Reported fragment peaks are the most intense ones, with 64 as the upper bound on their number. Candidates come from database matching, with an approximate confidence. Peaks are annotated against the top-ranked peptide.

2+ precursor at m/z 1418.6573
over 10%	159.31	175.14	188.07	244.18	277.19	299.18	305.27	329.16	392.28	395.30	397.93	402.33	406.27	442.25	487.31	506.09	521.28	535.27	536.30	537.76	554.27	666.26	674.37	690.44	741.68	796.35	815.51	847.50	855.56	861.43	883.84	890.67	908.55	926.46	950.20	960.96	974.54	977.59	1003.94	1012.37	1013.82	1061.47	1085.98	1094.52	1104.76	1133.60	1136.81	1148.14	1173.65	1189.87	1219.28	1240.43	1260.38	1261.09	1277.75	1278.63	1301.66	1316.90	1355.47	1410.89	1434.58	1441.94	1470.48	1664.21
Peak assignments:
y3: 305.27
y4: 406.27
y5: 535.27
y6: 666.26
y8: 926.46
y12: 1355.47
b4: 442.25
b19^2: 1085.98
y7-NH3: 796.35
a3: 299.18
Best candidate: RAVDFQEAQSYADDNSLLFMETSAK
Certainty: probable, 90%
PTMs: none
Elemental formula: C122H186N32O44S
Monoisotopic mass: 2835.3021 Da
Mass error: -0.7 ppm
Intensity explained: 18%
Cleavages seen: 7 of 24
Taxon: Homo sapiens
Observed mass: 2835.300 Da
Residues the ladder does not order: R1-D4, F5-D13, D14-L17, L18-F19, S23-K25

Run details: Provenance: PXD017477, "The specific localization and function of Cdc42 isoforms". organism=Homo sapiens. Recorded for this sample: strain: HEK; material: cell lysate; extract: GFP-Trap immunoprecipitation, on-bead trypsin/LysC digest; time: 2 days after transfection. The peptides result from digestion with trypsin. Instrument and fragmentation method: Orbitrap Fusion, HCD. Expect fragment mass errors of up to 0.5 m/z.